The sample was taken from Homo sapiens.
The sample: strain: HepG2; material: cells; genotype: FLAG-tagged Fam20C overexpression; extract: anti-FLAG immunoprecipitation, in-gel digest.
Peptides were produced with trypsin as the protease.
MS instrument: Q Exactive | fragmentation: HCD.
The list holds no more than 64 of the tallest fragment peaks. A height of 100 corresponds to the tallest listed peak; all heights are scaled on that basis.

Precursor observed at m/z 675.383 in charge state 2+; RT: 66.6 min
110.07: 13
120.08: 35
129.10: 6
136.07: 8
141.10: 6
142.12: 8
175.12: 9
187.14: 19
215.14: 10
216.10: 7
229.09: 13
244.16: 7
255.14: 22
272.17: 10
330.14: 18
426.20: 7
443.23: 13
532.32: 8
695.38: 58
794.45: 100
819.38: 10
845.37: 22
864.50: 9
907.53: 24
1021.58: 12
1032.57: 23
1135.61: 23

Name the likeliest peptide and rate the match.
1) ITNNIVYFLPR - very high

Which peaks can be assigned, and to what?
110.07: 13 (unknown)
120.08: 35 (F immonium)
129.10: 6 (unknown)
136.07: 8 (Y immonium)
141.10: 6 (unknown)
142.12: 8 (unknown)
175.12: 9 (y1)
187.14: 19 (a2)
215.14: 10 (b2)
216.10: 7 (int TN)
229.09: 13 (int NN)
244.16: 7 (unknown)
255.14: 22 (y2-NH3)
272.17: 10 (y2)
330.14: 18 (int TNN)
426.20: 7 (b4-NH3)
443.23: 13 (b4)
532.32: 8 (y4)
695.38: 58 (y5)
794.45: 100 (y6)
819.38: 10 (unknown)
845.37: 22 (unknown)
864.50: 9 (unknown)
907.53: 24 (y7)
1021.58: 12 (y8)
1032.57: 23 (unknown)
1135.61: 23 (y9)

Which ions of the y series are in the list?
y1, y2, y4, y5, y6, y7, y8 and y9.

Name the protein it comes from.
Trimethylguanosine synthase (TGS1, Q96RS0), residues 797 to 807.